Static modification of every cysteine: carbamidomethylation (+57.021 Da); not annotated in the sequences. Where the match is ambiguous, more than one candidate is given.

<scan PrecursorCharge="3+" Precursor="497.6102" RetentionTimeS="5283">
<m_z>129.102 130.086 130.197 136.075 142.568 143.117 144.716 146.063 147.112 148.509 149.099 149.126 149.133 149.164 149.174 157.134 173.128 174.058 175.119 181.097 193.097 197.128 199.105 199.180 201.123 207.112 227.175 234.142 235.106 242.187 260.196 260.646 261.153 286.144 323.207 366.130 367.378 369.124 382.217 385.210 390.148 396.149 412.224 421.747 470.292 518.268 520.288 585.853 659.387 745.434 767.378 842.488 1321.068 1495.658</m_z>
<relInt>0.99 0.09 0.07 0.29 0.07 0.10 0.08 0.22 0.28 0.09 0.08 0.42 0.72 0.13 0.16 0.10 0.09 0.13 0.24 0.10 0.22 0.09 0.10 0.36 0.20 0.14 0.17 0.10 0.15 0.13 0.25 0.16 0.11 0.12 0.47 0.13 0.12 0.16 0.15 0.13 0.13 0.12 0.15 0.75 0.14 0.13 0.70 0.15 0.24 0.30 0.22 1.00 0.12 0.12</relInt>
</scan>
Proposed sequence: (+42.01)-MFSLKPPKPTFR
Match confidence: confident
Modified residues: acetylation on the N-terminus | Precursor error: -1.9 ppm | Explained intensity: 37% | Bonds covered: 6 of 11 | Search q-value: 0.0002 | Protein: Myotubularin-related protein 10 (MTMR10, Q9NXD2) | Position in protein: 1-12 | Protein's organism: Homo sapiens | Precursor neutral mass: 1489.809 Da | Residues the ladder does not order: S3-K5, P7-K8, P9-F11
Peak labels:
- 175.119: y1 +R
- 520.288: y4 +PTF
- 260.646: y4^2
- 745.434: y6 +PK
- 842.488: y7 +P
- 421.747: y7^2
- 585.853: y10^2 +SLK
- 659.387: y11^2 +F
- 174.058: b1 +(+42.01)-M
- 390.148: b3-H2O
- 146.063: a1
- 323.207: int KPP

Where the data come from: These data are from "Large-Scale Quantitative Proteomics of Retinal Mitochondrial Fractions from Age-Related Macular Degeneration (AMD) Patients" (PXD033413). The sample material stems from Homo sapiens. Recorded for this sample: material: retinal pigment epithelium, organelle-enriched fraction; clinical group: early AMD (Minnesota Grading System stage 2). Protease: trypsin. The mass spectrometer was Orbitrap Fusion Lumos.